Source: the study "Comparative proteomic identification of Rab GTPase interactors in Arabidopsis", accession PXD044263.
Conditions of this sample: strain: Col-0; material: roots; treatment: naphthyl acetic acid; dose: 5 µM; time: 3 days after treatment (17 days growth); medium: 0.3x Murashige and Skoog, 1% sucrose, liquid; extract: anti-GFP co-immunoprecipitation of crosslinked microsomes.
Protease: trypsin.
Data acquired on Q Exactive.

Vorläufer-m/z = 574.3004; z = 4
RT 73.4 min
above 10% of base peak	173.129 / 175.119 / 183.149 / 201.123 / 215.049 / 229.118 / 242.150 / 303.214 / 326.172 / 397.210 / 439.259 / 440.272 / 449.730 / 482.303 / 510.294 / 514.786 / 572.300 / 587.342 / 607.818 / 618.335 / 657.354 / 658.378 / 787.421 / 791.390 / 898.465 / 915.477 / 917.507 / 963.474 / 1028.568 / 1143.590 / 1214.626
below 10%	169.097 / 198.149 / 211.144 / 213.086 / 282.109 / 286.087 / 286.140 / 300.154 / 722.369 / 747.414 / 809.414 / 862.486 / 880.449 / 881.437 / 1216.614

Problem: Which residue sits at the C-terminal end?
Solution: Arginine, symbol R.

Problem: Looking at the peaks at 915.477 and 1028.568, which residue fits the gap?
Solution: Between the peaks lies a gap of 113.091, matching leucine or isoleucine (L/I), for which the residue mass is 113.084.

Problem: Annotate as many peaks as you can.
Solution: {"175.119": "y1+ +R", "303.214": "y2+ +K", "440.272": "y3+ +H", "587.342": "y4+ +F", "658.378": "y5+ +A", "787.421": "y6+ +E", "915.477": "y7+ +Q", "1028.568": "y8+ +L", "514.786": "y8++", "1143.590": "y9+ +D", "572.300": "y9++", "1214.626": "y10+ +A", "607.818": "y10++", "657.354": "y11++ +V", "169.097": "b2+ +AP", "397.210": "b4+ +LD", "510.294": "b5+ +L", "722.369": "b7+ +PD", "809.414": "b8+ +S", "880.449": "b9+ +A", "898.465": "y7-NH3+", "449.730": "y7-NH3++", "791.390": "b8-H2O+", "963.474": "b10-H2O+", "173.129": "TV-CO internal", "183.149": "PL-CO internal", "201.123": "TV internal", "211.144": "PL internal", "213.086": "PD internal", "229.118": "LD internal", "242.150": "LQ internal", "286.140": "VAD internal", "300.154": "ADL internal", "326.172": "PLD internal", "439.259": "PLDL internal"}

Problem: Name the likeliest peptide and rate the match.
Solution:
1. APLDLPDSATVADLQEAFHKR: 0.99

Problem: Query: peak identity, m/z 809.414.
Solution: m/z 809.414 is due to b8+, that is, the first 8 residues (APLDLPDS), charge 1+.

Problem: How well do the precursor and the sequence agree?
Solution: Error in ppm: +1.0 (calculated m/z 574.2998).

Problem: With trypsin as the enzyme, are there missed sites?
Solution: 1, on the C-terminal side of K20.

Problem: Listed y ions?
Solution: y1, y2, y3, y4, y5, y6, y7, y8, y9, y10 and y11.